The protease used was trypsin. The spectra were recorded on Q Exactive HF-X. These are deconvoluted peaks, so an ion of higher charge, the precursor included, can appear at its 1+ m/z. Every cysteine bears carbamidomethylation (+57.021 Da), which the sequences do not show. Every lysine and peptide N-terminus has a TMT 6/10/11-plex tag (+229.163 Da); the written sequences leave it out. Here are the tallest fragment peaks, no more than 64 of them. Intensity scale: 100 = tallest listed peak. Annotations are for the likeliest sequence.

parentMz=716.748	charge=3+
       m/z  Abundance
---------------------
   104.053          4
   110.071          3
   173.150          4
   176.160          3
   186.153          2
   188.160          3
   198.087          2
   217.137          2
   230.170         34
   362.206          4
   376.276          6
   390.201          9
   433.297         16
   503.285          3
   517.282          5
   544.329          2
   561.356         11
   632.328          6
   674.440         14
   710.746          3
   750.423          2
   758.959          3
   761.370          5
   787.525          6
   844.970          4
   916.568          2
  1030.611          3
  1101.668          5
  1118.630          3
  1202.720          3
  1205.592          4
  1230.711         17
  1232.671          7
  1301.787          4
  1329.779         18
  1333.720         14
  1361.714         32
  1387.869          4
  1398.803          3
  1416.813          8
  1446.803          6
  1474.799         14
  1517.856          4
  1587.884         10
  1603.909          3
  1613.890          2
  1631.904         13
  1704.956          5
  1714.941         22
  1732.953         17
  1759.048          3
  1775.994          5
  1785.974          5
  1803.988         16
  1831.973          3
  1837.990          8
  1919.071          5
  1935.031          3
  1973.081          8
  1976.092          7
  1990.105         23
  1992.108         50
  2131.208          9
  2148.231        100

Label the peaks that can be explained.
  376.276 y1 +K
  433.297 y2 +G
  561.356 y3 +Q
  674.440 y4 +L
  787.525 y5 +I
  916.568 y6 +E
  1030.611 y7 +N
  1387.869 y8 +K
  758.959 y9++ +E
  1759.048 y11 +LE
  390.201 b1 +C
  503.285 b2 +L
  632.328 b3 +E
  761.370 b4 +E
  1118.630 b5 +K
  1232.671 b6 +N
  1361.714 b7 +E
  1474.799 b8 +I
  1587.884 b9 +L
  544.329 y3-NH3
  362.206 a1
  1333.720 a7
  1446.803 a8
  710.746 parent-H2O+++
  2148.231 parent
  230.170 tag ion

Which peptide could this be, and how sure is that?
CLEEKNEILQGK, 0.99

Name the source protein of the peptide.
Nuclear mitotic apparatus protein 1 (NUMA1, Q14980), residues 375 to 386.

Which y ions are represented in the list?
y1, y2, y3, y4, y5, y6, y7, y8, y9 and y11.

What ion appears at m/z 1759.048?
The peak at m/z 1759.048 comes from y11, that is, the last 11 residues (LEEKNEILQGK), charge 1+.